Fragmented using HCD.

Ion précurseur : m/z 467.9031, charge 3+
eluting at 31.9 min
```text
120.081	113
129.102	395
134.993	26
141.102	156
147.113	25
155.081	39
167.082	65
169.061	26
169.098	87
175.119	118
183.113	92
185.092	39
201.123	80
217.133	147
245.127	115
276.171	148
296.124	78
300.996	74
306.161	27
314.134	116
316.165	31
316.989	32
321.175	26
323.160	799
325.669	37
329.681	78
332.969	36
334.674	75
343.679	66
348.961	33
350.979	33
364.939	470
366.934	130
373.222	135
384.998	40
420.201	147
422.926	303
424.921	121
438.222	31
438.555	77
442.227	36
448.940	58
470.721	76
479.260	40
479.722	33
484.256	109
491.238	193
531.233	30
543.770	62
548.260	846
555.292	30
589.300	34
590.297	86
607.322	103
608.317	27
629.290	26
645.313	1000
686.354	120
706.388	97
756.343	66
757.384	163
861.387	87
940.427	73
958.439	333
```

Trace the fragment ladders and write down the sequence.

Neutral mass 1400.687 Da (precursor m/z 467.9031, 3+).

y series | from C-terminus | start H2O + H+ (19.018):
y1 175.119: +156.101 = R
y2 306.161: +131.042 = M
y3 420.201: +114.040 = N
y4 491.238: +71.037 = A
y5 548.260: +57.022 = G
y6 645.313: +97.053 = P
y8 861.387: +216.074 = possibly D + T, or E + S
y9 958.439: +97.052 = P
Taking the last y ion from MH+ leaves 443.26 = a stretch that the mass alone does not identify

b-ion ladder, read starting at the N-terminus, from a single proton (1.007):
b2 169.098: +168.091 = possibly A + P
b3 316.165: +147.067 = F
b? 757.384: +441.219 = a stretch that the mass alone does not identify

Between the cleavages of b 316.165 and y 958.439, by the precursor mass: 128.10 = K

Putting the steps together: [gap 168.091]FKP[gap 216.074]PGANMR. This is not a full sequence.

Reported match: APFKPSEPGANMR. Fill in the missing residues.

Gap 168.091 -> AP (168.090)
Gap 216.074 -> SE (216.075)
Total: 1400.687 Da calculated, 1400.687 Da from the precursor.

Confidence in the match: 0.99
Fragment assignments: imm. F at 120.081, a2 at 141.102, internal PG at 155.081, internal PS-H2O at 167.082, b2 at 169.098, y1 at 175.119, internal PS at 185.092, internal PF-CO at 217.133, internal PF at 245.127, internal FK at 276.171, internal PSE-H2O at 296.124, y2 at 306.161, internal PSE at 314.134, b3 at 316.165, y6²⁺ at 323.160, internal PFK at 373.222, y3 at 420.201, internal KPSE at 442.227, y9-H2O²⁺ at 470.721, y9²⁺ at 479.722, y4 at 491.238, y5-NH3 at 531.233, y10²⁺ at 543.770, y5 at 548.260, y6 at 645.313, internal PFKPSE at 686.354, y7-H2O at 756.343, b7 at 757.384, y8 at 861.387, y9-H2O at 940.427, y9 at 958.439